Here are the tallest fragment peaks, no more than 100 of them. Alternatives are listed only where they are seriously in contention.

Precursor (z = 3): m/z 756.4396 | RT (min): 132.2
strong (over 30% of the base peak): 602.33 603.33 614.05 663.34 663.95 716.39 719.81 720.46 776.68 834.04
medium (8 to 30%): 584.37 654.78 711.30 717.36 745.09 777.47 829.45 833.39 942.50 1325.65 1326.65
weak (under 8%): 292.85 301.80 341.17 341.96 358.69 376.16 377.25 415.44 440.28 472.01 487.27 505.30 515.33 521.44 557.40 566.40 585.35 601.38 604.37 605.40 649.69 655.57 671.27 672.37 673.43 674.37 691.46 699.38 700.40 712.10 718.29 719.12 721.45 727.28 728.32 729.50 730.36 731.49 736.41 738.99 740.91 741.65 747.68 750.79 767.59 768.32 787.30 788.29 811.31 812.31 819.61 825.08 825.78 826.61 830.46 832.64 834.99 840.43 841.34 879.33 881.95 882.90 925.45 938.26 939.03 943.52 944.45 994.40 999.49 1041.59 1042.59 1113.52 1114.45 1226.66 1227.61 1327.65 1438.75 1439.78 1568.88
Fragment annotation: 358.69 (y4^2), 376.16 (y1), 377.25 (y1 13C), 505.30 (y2), 515.33 (b3), 521.44 (y7^2), 557.40 (b10^2), 584.37 (b4-H2O or y3-H2O), 602.33 (y3 or b4), 614.05 (b11^2), 654.78 (b12-H2O^2 or b12-NH3^2), 663.34 (b12^2), 673.43 (b5), 674.37 (b5 13C), 699.38 (y4-NH3), 711.30 (b13-H2O^2 or b13-NH3^2), 716.39 (y4), 717.36 (y4 13C), 719.81 (b13^2), 730.36 (b6), 731.49 (b6 13C), 740.91 (y11^2), 776.68 (b14^2), 829.45 (y5), 830.46 (y5 13C), 833.39 (y14^2 or b15^2), 881.95 (b16^2), 942.50 (y6), 943.52 (y6 13C), 999.49 (b9), 1041.59 (y7), 1042.59 (y7 13C), 1113.52 (b10), 1114.45 (b10 13C), 1226.66 (b11), 1227.61 (b11 13C), 1325.65 (b12), 1326.65 (b12 13C), 1438.75 (b13), 1439.78 (b13 13C)
Best hit: [+229.1629]-TLASAGGPDNLVLLNPEK[+229.1629]
Confidence: 0.99
PTMs: a TMT 6/10/11-plex tag on the N-terminus and a TMT 6/10/11-plex tag on K18
Elemental formula: C95[13C]8H173N23[15N]2O31
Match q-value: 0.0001
Measured neutral mass: 2266.297 Da
Order not shown by the fragments: T1-A3, S4-A5, P8-D9, N15-P16

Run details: Sample from Homo sapiens. The proteins had been digested by trypsin. The spectra come from Orbitrap Fusion, and fragmentation was by CID. Fragment masses are of low resolution, good to about 0.5 m/z.